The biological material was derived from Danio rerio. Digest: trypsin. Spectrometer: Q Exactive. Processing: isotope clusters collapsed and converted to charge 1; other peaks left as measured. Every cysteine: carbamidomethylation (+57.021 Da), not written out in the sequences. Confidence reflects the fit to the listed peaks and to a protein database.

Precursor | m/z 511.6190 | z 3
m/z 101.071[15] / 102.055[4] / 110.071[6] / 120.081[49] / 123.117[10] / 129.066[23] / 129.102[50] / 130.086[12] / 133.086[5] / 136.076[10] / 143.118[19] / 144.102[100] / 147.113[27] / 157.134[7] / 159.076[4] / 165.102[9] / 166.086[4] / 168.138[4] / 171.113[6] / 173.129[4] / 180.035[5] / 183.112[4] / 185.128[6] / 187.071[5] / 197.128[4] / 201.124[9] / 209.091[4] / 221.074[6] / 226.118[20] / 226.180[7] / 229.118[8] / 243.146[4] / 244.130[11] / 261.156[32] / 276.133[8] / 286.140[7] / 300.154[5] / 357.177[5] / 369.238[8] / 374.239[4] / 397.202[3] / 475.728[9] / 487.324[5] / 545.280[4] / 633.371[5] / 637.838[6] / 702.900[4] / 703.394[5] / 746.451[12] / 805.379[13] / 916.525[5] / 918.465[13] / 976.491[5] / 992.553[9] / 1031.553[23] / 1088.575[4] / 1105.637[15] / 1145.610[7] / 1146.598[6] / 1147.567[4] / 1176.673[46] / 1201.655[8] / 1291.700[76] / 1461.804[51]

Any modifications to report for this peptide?
No, none to report.

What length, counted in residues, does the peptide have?
Number of residues: 14.

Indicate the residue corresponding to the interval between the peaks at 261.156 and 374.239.
The distance between the peaks is 113.083, which fits the residue mass of leucine or isoleucine (L/I), 113.084.

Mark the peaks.
101.071 a2; 120.081 immonium F; 129.066 b2; 129.102 y1-H2O; 130.086 y1-NH3; 143.118 internal GL-CO; 147.113 y1; 157.134 internal AL-CO; 159.076 internal DA-CO; 171.113 internal GL; 185.128 internal AL; 187.071 internal DA; 201.124 internal LD-CO; 229.118 internal LD; 243.146 y2-H2O; 244.130 y2-NH3; 261.156 y2; 286.140 internal GLD; 300.154 internal LDA; 357.177 b4; 374.239 y3; 487.324 y4; 637.838 y11-NH3^2; 702.900 y12^2; 992.553 y8; 1105.637 y9; 1176.673 y10; 1291.700 y11; 1461.804 y13

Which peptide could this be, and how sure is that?
- AGLDALFRSDLLNK [0.99]

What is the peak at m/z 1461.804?
The peak at m/z 1461.804 is assigned to y13, which represents the last 13 residues (GLDALFRSDLLNK), charge 1+.